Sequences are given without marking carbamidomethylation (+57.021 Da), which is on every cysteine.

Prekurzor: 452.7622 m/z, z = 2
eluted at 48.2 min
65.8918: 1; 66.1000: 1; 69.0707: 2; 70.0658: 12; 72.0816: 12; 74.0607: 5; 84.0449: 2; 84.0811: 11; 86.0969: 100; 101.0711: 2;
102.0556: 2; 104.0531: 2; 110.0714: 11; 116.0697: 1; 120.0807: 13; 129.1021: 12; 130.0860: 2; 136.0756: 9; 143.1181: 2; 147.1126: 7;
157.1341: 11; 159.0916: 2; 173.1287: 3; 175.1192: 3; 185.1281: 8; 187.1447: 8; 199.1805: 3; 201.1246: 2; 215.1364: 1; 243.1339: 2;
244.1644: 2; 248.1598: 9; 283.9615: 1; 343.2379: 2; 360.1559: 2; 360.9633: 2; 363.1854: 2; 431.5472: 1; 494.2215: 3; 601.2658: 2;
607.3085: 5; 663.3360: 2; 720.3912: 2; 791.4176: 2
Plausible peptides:
1. IAILMDTK - 99%
Modified residues: none
Theoretical neutral mass: 903.5099 Da
Precursor error: -0.1 ppm
Cleavages seen: 7 of 7
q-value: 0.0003
Observed mass: 903.510 Da
Stretches of unproven order: none
Assigned peaks:
86.0969,immonium L/I
129.1021,y_1-H2O
157.1341,a_2
84.0811,immonium K-NH3
248.1598,y_2
185.1281,b_2
147.1126,y_1
607.3085,y_5
74.0607,immonium T
494.2215,y_4
363.1854,y_3
720.3912,y_6
130.0860,y_1-NH3
104.0531,immonium M
360.1559,internal LMD
791.4176,y_7

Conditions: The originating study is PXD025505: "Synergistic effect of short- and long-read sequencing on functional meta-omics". Sample conditions: organism: human gut metagenome; material: feces; clinical group: healthy; extract: protein fraction from sequential DNA/RNA/protein extraction, in-gel tryptic digest. The digest was prepared with trypsin. Instrument of acquisition: Q Exactive HF.